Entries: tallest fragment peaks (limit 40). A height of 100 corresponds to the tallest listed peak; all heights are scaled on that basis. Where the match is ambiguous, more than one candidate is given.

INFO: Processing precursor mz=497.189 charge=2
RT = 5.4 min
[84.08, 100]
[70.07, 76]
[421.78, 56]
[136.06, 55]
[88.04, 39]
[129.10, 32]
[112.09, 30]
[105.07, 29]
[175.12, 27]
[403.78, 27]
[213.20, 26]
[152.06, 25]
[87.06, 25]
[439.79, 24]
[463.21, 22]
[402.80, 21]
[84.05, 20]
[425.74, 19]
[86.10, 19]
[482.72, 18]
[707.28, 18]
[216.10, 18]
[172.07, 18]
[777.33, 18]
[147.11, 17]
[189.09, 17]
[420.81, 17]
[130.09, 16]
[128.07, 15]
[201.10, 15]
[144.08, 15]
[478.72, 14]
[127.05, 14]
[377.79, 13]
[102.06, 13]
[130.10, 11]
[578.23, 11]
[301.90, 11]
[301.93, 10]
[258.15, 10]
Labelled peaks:
Imm-D: 88.04
Imm-R-NH3: 112.09
y1: 175.12
a1: 87.06
y3: 463.21
Imm-E-H2O: 84.05
y5: 707.28
b2: 172.07
a2: 144.08
Imm-E: 102.06
y4: 578.23
ID: NGDEDC[Carbamidomethyl]QR
Certainty: 90%
Other candidates: none
Calculated monoisotopic mass: 992.3618 Da
Protein match: La-related protein 1 (LARP1, Q6PKG0)
Position in protein: 233-240
Measured neutral mass: 992.363 Da
Order not fixed by the main ion series: N1-G2, C6-Q7

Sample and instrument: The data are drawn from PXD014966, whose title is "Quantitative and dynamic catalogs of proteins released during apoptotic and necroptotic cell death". Source organism: Homo sapiens. Digest: trypsin. Method used for fragmentation: HCD.